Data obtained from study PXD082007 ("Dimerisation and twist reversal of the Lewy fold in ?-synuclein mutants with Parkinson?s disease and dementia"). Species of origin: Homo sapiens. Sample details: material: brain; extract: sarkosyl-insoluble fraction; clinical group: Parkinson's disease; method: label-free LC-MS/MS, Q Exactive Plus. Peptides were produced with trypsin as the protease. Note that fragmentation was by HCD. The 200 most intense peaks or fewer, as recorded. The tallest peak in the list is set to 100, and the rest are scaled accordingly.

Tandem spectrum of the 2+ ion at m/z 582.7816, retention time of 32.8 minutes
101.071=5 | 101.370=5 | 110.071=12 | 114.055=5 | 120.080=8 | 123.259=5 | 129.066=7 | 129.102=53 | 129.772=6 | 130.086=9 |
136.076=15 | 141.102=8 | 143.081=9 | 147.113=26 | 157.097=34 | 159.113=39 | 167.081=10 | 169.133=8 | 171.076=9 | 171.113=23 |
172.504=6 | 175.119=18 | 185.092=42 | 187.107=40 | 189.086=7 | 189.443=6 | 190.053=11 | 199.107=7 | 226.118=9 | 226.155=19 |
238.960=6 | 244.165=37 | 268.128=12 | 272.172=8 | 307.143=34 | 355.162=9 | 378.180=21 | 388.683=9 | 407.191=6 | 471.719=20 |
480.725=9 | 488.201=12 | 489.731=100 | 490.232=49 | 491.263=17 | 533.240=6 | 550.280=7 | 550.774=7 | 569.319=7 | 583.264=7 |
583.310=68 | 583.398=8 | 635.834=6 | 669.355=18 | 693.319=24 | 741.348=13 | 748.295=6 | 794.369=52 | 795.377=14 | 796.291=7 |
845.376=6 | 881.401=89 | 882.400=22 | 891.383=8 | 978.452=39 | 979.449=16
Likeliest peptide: VSPSTSDLAC[+57.0215]K
Conf.: 99%
Elemental formula: C47H81N13O19S; Calculated mass: 1163.5492 Da; Bond coverage: 8 of 10; From protein: Netrin receptor UNC5A (UNC5A, Q6ZN44); Stretches of unproven order: V1-S2, S6-D7
Ions assigned: 147.113 y1, 307.143 y2, 378.180 y3, 491.263 y4, 693.319 y6, 794.369 y7, 881.401 y8, 978.452 y9, 489.731 y9^2, 187.107 b2, 129.102 y1-18, 130.086 y1-17, 388.683 y7-18^2, 480.725 y9-18^2, 159.113 a2, 157.097 int SP-28, 167.081 int SP-18, 171.076 int ST-18, 185.092 int SP, 189.086 int ST, 488.201 int PSTSD, 490.232 y9^2 iso1, 795.377 y7 iso1, 882.400 y8 iso1, 979.449 y9 iso1